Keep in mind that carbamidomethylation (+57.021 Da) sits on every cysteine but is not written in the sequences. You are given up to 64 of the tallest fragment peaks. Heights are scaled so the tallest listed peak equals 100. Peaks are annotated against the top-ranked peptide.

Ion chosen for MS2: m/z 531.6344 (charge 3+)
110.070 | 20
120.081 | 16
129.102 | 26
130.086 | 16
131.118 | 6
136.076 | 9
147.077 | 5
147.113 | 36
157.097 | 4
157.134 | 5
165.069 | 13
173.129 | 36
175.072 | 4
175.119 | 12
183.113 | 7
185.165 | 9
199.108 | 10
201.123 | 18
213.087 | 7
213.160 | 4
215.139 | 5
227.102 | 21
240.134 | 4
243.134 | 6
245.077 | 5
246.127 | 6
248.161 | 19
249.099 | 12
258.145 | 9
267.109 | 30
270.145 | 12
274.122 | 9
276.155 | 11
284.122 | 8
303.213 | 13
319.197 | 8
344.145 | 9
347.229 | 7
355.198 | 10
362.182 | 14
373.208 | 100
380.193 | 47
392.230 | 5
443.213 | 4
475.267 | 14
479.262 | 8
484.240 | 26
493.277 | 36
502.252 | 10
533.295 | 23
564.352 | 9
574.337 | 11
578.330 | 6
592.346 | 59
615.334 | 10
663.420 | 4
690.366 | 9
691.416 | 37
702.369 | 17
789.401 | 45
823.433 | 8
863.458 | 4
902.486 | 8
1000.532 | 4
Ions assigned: 110.070 -> imm(H); 129.102 -> y1-H2O; 130.086 -> y1-NH3; 147.077 -> internal SS-CO; 147.113 -> y1; 173.129 -> internal IS-CO; 175.072 -> internal SS; 183.113 -> internal IS-H2O; 185.165 -> internal LV-CO; 199.108 -> internal EP-CO; 201.123 -> internal IS; 213.160 -> internal LV; 215.139 -> internal IE-CO; 227.102 -> internal EP; 243.134 -> internal IE; 249.099 -> b2-H2O; 258.145 -> y2-H2O; 267.109 -> b2; 276.155 -> y2; 355.198 -> y3-H2O; 362.182 -> b3-H2O; 373.208 -> y3; 380.193 -> b3; 475.267 -> b4-H2O; 484.240 -> y4-H2O; 493.277 -> b4; 502.252 -> y4; 564.352 -> a5; 574.337 -> b5-H2O; 592.346 -> b5; 615.334 -> y5; 663.420 -> a6; 691.416 -> b6; 702.369 -> y6; 789.401 -> y7; 902.486 -> y8
Best hit: EHLLVVISSIEPEK
ID confidence: very high, 99%
PTMs: none | Calculated mass: 1591.8821 Da | Backbone bonds with an ion: 12 of 13 | Stretches of unproven order: E1-H2

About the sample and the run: The study's record names Spodoptera frugiperda and Trichoplusia ni. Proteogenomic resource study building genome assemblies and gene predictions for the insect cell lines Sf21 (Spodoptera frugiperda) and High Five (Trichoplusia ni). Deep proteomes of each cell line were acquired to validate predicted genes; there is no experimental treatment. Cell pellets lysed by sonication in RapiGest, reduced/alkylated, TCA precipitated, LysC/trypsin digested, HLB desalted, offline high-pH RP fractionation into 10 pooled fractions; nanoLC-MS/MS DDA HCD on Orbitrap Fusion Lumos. Experimental condition: strain: Sf21; material: cells; extract: tryptic peptides, high pH reversed-phase prefractionated; method: MaxQuant Andromeda peak list, HCD FTMS. Protein cleavage by trypsin. Peaks come from MaxQuant's processed lists, in which most multiply charged fragments are given as 1+.